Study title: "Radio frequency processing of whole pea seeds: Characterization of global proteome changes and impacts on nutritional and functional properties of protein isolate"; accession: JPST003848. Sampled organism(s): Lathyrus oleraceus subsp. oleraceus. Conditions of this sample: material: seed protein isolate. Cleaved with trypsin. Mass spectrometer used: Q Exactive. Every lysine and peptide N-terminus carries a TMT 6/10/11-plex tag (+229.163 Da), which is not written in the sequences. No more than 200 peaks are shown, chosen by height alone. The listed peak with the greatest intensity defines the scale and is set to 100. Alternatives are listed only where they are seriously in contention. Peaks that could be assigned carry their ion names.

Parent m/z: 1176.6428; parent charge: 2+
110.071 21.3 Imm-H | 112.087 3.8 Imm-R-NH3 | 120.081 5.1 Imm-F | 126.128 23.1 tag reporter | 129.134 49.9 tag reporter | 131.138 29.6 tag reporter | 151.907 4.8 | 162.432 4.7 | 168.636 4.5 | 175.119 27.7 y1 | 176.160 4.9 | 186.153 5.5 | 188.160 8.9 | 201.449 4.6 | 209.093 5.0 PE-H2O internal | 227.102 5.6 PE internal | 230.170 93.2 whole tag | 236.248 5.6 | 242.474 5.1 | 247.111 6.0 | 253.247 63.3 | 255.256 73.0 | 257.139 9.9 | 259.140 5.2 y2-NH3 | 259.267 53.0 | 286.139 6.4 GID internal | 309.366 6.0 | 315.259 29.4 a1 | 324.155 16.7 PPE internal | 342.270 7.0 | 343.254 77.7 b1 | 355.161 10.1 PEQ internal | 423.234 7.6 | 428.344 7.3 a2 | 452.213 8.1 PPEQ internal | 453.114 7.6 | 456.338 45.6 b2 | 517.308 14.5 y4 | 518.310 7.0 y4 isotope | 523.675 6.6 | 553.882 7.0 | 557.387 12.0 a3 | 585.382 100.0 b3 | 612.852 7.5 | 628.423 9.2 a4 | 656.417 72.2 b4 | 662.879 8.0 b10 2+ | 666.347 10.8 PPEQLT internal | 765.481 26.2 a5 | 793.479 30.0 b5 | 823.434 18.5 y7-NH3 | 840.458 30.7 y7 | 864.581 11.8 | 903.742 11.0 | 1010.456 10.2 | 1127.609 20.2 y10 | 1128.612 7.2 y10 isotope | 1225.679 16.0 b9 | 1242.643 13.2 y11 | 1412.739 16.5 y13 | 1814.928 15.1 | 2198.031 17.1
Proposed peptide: LIEAHFGIDVSTPPEQLTR (confidence 0.99)
Chemical formula: C103[13C]4H171N26[15N]O32; Calculated mass: 2351.2688 Da; Precursor mass error: +1.0 ppm; Bonds covered: 12 of 18; Protein match: EF-hand domain-containing protein (KIW84_044709, A0A9D4XIE0)